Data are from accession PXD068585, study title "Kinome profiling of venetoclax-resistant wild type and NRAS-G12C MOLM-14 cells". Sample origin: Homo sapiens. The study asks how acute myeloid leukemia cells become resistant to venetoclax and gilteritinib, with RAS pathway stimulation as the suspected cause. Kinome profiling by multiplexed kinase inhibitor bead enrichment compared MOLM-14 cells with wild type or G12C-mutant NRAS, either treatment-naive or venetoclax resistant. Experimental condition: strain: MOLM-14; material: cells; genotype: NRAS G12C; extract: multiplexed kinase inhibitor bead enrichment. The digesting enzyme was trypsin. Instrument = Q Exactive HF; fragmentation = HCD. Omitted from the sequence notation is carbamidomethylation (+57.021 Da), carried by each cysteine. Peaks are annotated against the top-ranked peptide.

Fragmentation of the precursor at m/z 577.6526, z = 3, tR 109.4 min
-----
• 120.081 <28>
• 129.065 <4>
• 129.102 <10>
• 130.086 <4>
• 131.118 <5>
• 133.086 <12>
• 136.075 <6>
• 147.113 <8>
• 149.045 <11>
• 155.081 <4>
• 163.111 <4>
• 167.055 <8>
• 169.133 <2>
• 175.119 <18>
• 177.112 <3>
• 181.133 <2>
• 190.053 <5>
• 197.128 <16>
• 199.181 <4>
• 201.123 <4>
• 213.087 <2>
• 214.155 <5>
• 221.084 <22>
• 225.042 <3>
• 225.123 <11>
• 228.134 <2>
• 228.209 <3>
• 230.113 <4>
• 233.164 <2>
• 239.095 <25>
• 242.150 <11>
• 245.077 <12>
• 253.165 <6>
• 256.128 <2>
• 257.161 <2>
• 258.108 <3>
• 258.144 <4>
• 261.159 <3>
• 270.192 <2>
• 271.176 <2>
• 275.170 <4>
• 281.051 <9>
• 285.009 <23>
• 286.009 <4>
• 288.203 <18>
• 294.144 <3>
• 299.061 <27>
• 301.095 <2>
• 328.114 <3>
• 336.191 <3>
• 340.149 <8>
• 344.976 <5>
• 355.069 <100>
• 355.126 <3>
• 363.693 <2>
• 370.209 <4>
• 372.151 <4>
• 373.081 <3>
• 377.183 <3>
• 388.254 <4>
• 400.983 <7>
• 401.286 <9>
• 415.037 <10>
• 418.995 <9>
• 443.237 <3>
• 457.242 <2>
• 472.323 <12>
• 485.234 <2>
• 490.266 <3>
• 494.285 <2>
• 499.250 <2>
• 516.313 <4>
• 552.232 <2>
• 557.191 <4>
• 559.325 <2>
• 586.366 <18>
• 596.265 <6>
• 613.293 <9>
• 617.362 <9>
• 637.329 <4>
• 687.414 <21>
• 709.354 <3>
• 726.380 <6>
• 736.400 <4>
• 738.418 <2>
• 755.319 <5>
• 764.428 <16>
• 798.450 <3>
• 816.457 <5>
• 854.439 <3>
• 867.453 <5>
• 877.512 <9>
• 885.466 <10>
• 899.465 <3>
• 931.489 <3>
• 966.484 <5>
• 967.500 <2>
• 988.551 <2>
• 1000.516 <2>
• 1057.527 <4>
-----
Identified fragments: y1+ +K (147.113), y2+ +Q (275.170), y3+ +L (388.254), y4+ +Q (516.313), y5+ +T (617.362), y6+ +F (764.428), y7+ +I (877.512), b2+ +LQ (242.150), b3+ +Q (370.209), b4+ +E (499.250), b5+ +N (613.293), b6+ +L (726.380), b7+ +Q (854.439), y1-H2O+ (129.102), y1-NH3+ (130.086), y2-H2O+ (257.161), y2-NH3+ (258.144), y8-NH3+ (988.551), y8-H2O++ (494.285), y12-H2O++ (736.400), b2-NH3+ (225.123), b5-NH3+ (596.265), b6-NH3+ (709.354), a2+ (214.155), internal QEN (372.151), internal FTQ (377.183), internal QENL (485.234), internal QIFT (490.266), imm. F (120.081)
Likeliest peptide: LQQENLQIFTQLQK, probability 99%
Mods: none
Formula: C77H127N21O24
Calculated monoisotopic mass: 1729.9363 Da
Error: -0.2 ppm
Matched intensity: 24%
Backbone bonds with an ion: 12 of 13